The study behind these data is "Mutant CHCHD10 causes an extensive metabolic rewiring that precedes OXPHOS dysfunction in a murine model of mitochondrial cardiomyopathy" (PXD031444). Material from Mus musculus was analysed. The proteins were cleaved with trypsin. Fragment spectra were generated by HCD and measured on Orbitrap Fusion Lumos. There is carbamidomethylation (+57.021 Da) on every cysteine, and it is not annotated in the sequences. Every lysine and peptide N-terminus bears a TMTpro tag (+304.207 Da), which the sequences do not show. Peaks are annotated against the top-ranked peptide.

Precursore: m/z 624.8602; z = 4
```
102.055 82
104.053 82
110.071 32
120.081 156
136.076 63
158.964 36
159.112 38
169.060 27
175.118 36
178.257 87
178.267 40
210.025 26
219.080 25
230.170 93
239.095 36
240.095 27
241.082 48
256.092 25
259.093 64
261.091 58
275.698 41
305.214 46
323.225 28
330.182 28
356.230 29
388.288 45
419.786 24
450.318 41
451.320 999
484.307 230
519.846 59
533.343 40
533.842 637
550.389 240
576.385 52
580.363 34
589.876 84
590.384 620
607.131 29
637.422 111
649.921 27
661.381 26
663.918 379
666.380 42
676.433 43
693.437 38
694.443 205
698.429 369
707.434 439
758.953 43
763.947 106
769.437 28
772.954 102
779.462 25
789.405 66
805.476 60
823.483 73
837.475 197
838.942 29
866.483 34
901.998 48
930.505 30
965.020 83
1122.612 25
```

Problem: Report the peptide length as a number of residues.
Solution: Residues: 14.

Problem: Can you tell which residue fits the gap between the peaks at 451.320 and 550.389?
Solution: Between the peaks lies a gap of 99.069, matching valine (V), for which the residue mass is 99.068.

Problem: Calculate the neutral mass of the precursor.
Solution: Neutral mass: 2495.412 Da; formula: (m/z − 1.00728) × 4.

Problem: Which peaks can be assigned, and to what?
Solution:
mz,ion
102.055,E immonium
104.053,M immonium
120.081,F immonium
219.080,int(SM)
241.082,int(EE-H2O)
259.093,int(EE)
261.091,int(ME)
275.698,y2^2
305.214,tag ion
419.786,b2^2
451.320,y1
484.307,b3^2
533.842,b4^2
550.389,y2
590.384,b5^2
637.422,y3
663.918,b6^2
676.433,y4-H2O
694.443,y4
698.429,b7-H2O^2
707.434,b7^2
763.947,b8-H2O^2
772.954,b8^2
805.476,y5-H2O
823.483,y5
837.475,b9^2
901.998,b10^2
930.505,b11^2
965.020,b12-H2O^2

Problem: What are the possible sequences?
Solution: TKEVIFSMEEGSVK
How sure: 99%

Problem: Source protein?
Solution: Echinoderm microtubule-associated protein-like 2 (Eml2, Q7TNG5), residues 9 to 22.